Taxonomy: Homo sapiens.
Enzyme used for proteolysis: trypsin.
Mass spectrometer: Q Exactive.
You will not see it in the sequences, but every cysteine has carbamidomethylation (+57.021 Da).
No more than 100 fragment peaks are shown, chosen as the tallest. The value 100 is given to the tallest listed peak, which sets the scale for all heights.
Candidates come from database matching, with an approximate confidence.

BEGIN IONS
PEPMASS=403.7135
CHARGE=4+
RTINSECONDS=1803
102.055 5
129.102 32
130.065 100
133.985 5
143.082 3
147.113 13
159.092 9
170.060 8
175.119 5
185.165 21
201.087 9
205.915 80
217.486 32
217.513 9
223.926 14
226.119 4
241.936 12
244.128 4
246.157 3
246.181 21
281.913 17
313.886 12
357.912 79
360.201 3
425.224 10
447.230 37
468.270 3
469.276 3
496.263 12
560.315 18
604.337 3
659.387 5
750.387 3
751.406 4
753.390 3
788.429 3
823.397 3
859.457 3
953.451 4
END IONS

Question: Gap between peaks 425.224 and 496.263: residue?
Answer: The gap amounts to 71.039; the matching residue is alanine (A) at residue mass 71.037.

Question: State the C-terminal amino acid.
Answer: Arginine, R.

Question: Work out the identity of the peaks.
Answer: immonium E = 102.055 | immonium W = 159.092 | y1 = 175.119 | y2 = 246.157 | y3 = 360.201 | b5 = 425.224 | y4 = 447.230 | a6 = 468.270 | b6 = 496.263 | y5 = 560.315 | y6 = 659.387 | b8 = 753.390 | y7 = 788.429 | y8 = 859.457 | b10 = 953.451

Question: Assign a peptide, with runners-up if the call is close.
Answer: RGPGGAWAAEVISNAR (confident)

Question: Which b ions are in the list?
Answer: b5, b6, b8 and b10.

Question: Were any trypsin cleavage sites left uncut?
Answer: Yes, 1; the enzyme did not cut after R1.

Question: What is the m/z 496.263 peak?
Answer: The identity of the m/z 496.263 peak is b6: the first 6 residues (RGPGGA), charge 1+.

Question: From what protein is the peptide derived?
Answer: Serum amyloid A-2 protein (SAA2, P0DJI9), residues 65 to 80.